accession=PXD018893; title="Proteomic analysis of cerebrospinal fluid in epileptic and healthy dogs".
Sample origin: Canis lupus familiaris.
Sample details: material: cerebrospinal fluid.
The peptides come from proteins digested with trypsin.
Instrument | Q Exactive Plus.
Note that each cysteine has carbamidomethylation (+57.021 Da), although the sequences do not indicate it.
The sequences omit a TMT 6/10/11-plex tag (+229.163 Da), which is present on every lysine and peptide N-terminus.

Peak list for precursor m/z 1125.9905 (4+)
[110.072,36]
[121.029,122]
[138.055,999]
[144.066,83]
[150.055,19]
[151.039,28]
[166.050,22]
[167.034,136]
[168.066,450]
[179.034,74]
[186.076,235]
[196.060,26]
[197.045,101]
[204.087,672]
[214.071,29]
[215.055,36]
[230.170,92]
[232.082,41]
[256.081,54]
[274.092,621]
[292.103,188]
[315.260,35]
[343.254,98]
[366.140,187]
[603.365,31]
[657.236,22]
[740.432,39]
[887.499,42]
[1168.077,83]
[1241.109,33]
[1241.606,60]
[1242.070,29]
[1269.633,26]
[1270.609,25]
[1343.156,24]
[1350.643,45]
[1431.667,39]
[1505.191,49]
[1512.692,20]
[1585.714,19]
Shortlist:
1. IPYHFPIEFPEEDNR, glycosylated (about 2368 Da of glycan, composition uncertain), taking the precursor as the M+1 isotope peak	90%
Precursor neutral mass: 4499.933 Da
Peaks accounted for:
110.07	immonium H
138.06	HexNAc fragment oxonium
144.07	HexNAc fragment oxonium
168.07	HexNAc-2H2O oxonium
186.08	HexNAc-H2O oxonium
204.09	HexNAc oxonium
230.17	tag ion
274.09	NeuAc-H2O oxonium
292.10	NeuAc oxonium
315.26	a1
343.25	b1
366.14	HexHexNAc oxonium
603.37	b3
657.24	HexHexNAcNeuAc oxonium
740.43	b4
887.50	b5
1168.08	Y1++
1241.11	Y1+Fuc++
1241.61	Y1+Fuc++ 13C
1269.63	Y2++
1350.64	Y3++
1431.67	Y4++
1512.69	y12-NH3